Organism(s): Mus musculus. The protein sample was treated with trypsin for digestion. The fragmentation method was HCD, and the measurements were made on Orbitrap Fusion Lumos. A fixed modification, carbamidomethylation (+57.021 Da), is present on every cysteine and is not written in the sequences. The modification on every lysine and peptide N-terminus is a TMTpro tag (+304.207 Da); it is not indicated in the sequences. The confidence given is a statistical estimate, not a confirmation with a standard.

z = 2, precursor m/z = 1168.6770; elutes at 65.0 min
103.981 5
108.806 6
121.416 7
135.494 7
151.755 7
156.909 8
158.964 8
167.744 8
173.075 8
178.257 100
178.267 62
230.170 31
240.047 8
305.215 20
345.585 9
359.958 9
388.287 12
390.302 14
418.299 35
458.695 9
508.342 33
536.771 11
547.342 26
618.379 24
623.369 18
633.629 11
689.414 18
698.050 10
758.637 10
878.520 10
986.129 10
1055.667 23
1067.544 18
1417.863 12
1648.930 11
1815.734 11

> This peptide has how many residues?
13 amino acid residues.

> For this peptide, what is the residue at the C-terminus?
It is lysine (K).

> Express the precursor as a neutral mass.
It is 2335.339 Da, since (m/z − 1.00728) × 2 gives that value.

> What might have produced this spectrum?
1) IEAACFATIKDGK 0.99

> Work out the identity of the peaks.
508.342 = y2; 623.369 = y3; 1055.667 = y4; 418.299 = b1; 547.342 = b2; 618.379 = b3; 689.414 = b4; 1067.544 = b7; 390.302 = a1; 305.215 = cleaved tag

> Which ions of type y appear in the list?
y2, y3 and y4.